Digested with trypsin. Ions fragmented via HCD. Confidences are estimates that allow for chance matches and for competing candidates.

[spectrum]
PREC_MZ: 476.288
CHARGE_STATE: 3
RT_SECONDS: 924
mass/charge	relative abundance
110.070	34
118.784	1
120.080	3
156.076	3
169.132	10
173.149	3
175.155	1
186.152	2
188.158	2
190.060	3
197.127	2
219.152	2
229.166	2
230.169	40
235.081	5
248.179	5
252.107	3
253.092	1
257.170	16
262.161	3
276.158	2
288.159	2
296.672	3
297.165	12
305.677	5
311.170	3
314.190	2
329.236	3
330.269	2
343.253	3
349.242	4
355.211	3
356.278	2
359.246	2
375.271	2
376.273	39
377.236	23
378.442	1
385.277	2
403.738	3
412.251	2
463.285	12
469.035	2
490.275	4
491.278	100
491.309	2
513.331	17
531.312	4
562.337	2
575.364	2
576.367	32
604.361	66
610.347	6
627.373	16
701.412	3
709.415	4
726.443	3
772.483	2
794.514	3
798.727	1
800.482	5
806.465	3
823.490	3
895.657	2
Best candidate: [TMT6plex]-FNIPVNHK[TMT6plex]
Posterior probability: 99%
Runners-up: none
Modifications: a TMT 6/10/11-plex tag on the N-terminus and a TMT 6/10/11-plex tag on K8 | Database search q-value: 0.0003 | Measured neutral mass: 1425.842 Da | Order not shown by the fragments: none
Labelled peaks: 376.273 -> y_1, 513.331 -> y_2, 257.170 -> y_2^2, 627.373 -> y_3, 314.190 -> y_3^2, 726.443 -> y_4, 823.490 -> y_5, 412.251 -> y_5^2, 377.236 -> b_1, 491.278 -> b_2, 604.361 -> b_3, 701.412 -> b_4, 800.482 -> b_5, 359.246 -> y_1-NH3, 610.347 -> y_3-NH3, 305.677 -> y_3-NH3^2, 709.415 -> y_4-NH3, 355.211 -> y_4-NH3^2, 806.465 -> y_5-NH3, 403.738 -> y_5-NH3^2, 349.242 -> a_1, 463.285 -> a_2, 576.367 -> a_3, 772.483 -> a_5, 169.132 -> int(PV-CO), 197.127 -> int(PV), 252.107 -> int(NH), 311.170 -> int(PVN), 110.070 -> immonium H, 120.080 -> immonium F, 230.169 -> whole tag